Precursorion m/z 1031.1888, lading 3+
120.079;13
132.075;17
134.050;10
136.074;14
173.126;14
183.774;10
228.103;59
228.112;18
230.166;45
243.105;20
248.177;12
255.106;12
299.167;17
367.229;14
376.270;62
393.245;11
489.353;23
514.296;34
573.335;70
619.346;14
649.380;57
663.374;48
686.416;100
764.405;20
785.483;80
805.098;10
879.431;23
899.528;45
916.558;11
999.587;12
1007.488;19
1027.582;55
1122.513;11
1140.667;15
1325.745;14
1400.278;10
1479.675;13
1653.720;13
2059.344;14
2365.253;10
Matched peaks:
| m/z | ion |
|---|---|
| 376.270 | y(1) |
| 489.353 | y(2) |
| 649.380 | y(3) |
| 764.405 | y(4) |
| 879.431 | y(5) |
| 1007.488 | y(6) |
| 1122.513 | y(7) |
| 1653.720 | y(12) |
| 573.335 | b(3) |
| 686.416 | b(4) |
| 785.483 | b(5) |
| 899.528 | b(6) |
| 1027.582 | b(7) |
| 1140.667 | b(8) |
| 1325.745 | b(10) |
| 999.587 | a(7) |
| 243.105 | int. NQ |
| 299.167 | int. LNA |
| 230.166 | intact tag |
Putative IDs:
1. [+229.1629]-ITEIVNQLNALSSLDEDQDDC[+57.0215]IK[+229.1629] - almost certain
Modifications: a TMT 6/10/11-plex tag on the N-terminus, carbamidomethylation on C21 and a TMT 6/10/11-plex tag on K23
Theoretical neutral mass: 3090.5797 Da
Cleavages seen: 15 of 22
Protein match: EH domain-binding protein 1 (Ehbp1, Q69ZW3)
Taxon: Mus musculus

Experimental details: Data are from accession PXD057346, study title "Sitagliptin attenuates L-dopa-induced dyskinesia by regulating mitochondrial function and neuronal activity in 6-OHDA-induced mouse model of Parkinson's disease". Taxon: Mus musculus. Recorded for this sample: run type: fraction series; material: striatum; mixed conditions: vehicle + L-dopa and sitagliptin + L-dopa; fraction: fraction 09. enzyme=trypsin. How were the spectra acquired? On Orbitrap Exploris 240, using HCD.